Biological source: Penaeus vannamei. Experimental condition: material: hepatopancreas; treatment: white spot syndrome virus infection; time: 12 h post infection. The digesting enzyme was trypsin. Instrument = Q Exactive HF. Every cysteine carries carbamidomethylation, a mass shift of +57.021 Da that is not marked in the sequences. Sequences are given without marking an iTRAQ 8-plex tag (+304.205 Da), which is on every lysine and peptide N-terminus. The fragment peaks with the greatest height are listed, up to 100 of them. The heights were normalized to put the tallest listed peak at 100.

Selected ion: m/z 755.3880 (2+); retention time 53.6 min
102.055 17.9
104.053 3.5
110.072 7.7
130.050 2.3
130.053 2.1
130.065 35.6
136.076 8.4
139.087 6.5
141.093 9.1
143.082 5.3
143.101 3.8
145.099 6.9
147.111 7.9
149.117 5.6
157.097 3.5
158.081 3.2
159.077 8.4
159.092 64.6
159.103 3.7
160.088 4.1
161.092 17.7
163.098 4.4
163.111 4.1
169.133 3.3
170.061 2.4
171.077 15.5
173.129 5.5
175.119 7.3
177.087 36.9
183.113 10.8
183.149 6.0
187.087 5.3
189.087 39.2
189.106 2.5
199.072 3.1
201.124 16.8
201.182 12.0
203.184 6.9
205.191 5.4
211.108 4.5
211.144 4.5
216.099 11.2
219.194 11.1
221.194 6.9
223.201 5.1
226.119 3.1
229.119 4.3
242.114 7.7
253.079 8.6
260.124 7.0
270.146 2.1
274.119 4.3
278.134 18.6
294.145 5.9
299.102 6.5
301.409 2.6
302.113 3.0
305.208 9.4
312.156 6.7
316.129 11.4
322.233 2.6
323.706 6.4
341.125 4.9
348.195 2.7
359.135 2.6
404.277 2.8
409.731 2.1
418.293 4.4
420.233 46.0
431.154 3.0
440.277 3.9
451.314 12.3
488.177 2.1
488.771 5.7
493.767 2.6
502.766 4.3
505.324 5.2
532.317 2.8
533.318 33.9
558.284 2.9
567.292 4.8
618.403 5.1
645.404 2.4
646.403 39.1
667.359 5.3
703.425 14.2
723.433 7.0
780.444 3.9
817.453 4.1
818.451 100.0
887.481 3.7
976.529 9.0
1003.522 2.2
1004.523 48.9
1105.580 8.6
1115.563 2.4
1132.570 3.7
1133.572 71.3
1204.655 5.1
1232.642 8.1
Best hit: DLLGDWEVTSA
Reliability: very strong
PTMs: only the fixed ones
Chemical formula: C60[13C]7H104N15[15N]O23
Calculated mass: 1508.7665 Da
Share of listed intensity explained: 65%
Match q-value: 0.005
From protein: Alpha-mannosidase (C7M84_021358, A0A3R7QZR3)
Precursor neutral mass: 1508.761 Da
Cleavage: one end was not made by the enzyme
Residues whose order the peaks leave open: S10-A11
Matched peaks: 818.45 b5+; 1133.57 b7+; 159.09 imm(W); 1004.52 b6+; 420.23 b1+; 189.09 internal TS; 646.40 b3+; 177.09 y2+; 533.32 b2+; 278.13 y3+; 102.06 imm(E); 161.09 internal TS-CO; 201.12 internal VT; 171.08 internal TS-H2O; 703.43 b4+; 316.13 internal WE; 183.11 internal VT-H2O; 305.21 intact tag; 976.53 a6+; 1105.58 a7+; 159.08 y2-H2O+; 1232.64 b8+; 260.12 y3-H2O+; 173.13 internal VT-CO; 505.32 a2+; 618.40 a3+; 211.11 internal EV-H2O; 274.12 internal DW-CO; 229.12 internal EV; 431.15 internal DWE; 302.11 internal DW; 359.14 internal GDW; 1115.56 b7-H2O+; 488.18 internal GDWE